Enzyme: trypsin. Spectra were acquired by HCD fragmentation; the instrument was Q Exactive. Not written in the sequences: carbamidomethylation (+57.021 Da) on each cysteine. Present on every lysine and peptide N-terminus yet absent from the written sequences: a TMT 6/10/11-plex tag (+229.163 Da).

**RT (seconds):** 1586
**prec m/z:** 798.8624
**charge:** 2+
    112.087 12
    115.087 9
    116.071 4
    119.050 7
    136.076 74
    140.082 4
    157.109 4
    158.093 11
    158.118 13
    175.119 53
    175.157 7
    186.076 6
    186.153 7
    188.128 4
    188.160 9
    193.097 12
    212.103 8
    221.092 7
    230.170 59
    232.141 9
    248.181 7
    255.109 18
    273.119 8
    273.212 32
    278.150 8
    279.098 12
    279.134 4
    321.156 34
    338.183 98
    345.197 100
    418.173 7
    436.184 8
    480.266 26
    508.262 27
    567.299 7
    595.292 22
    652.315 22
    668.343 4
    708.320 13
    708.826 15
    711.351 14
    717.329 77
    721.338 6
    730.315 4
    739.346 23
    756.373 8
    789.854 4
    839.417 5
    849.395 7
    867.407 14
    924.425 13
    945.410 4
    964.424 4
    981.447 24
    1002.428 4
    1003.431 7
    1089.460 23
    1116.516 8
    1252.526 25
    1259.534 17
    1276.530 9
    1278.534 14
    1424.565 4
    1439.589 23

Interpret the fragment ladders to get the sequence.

Given a precursor m/z of 798.8624 and a charge of 2+, the neutral mass equals 1595.710 Da.

y series, read from the C-terminus, starting from water plus a proton (19.018):
y2 338.183: +319.165 = tentatively R + Y, order unknown
y 730.315: +392.132 = an unassigned stretch
y 945.410: +215.095 = tentatively N + T, or Q + S, order unknown
y 1002.428: +57.018 = G
y 1089.460: +87.032 = S
y 1252.526: +163.066 = Y
Step from the last y ion to MH+: 344.19 = D with the terminal +229.16

b ions in order from the N-terminus, measured from a proton (1.007):
b1 345.197: +344.190 = D with the terminal +229.16
b2 508.262: +163.065 = Y
b3 595.292: +87.030 = S
b4 652.315: +57.023 = G
b5 739.346: +87.031 = S
b6 867.407: +128.061 = Q
b7 924.425: +57.018 = G
b8 981.447: +57.022 = G
b10 1259.534: +278.087 = tentatively D + Y, or M + M(+15.99), order unknown
Last b -> MH+ - H2O (whole peptide): 319.17 = tentatively R + Y, order unknown

Together the steps give DYSGSQGG[278.087][319.165], with each open stretch written as its mass.

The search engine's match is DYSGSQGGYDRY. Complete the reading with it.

YD accounts for the 278.087 gap (calc. 278.090).
RY accounts for the 319.165 gap (calc. 319.164).
Its calculated mass is 1595.706 Da, and the precursor gives 1595.710.

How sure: 99%
Annotation: 338.183 y2, 730.315 y6, 945.410 y8, 1002.428 y9, 1089.460 y10, 1252.526 y11, 345.197 b1, 508.262 b2, 595.292 b3, 652.315 b4, 739.346 b5, 867.407 b6, 924.425 b7, 981.447 b8, 1259.534 b10, 708.320 b11(2+), 321.156 y2-17, 436.184 y3-17, 721.338 b5-18, 849.395 b6-18, 964.424 b8-17, 480.266 a2, 567.299 a3, 711.351 a5, 789.854 p-18(2+), 193.097 int GY-28, 221.092 int GY, 255.109 int GSQ-18, 273.119 int GSQ, 279.098 int YD, 112.087 immonium R-17, 136.076 immonium Y, 230.170 cleaved tag, 708.826 b11(2+) M+1